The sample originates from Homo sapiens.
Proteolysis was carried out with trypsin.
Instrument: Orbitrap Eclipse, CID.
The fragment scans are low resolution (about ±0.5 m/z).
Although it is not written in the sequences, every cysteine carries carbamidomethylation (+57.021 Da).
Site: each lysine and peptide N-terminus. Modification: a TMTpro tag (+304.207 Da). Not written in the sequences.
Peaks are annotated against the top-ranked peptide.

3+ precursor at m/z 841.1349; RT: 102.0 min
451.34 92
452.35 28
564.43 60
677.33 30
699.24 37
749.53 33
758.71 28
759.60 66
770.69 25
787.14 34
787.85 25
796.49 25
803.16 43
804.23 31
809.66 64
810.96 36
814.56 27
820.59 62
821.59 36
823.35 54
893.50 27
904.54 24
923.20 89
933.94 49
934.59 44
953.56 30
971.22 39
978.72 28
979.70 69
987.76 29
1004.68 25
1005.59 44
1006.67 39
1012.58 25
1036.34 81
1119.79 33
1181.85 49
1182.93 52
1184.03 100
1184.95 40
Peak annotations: 451.34 = y1, 564.43 = y2, 677.33 = y3, 758.71 = y9 2+, 893.50 = b5, 1119.79 = b7, 699.24 = b9 2+, 923.20 = b12 2+, 1036.34 = b14 2+, 978.72 = a6 or y13 2+
Best match: M(+15.99)INTLILNYCQCLLK
Estimated confidence: confident
Mods: oxidation on M1; Calculated monoisotopic mass: 2520.3763 Da; Protein match: Aryl-hydrocarbon-interacting protein-like 1 (AIPL1, Q9NZN9); Taxon: Homo sapiens; Order taken from the database: M1-L5, N8-Y9, C10-C12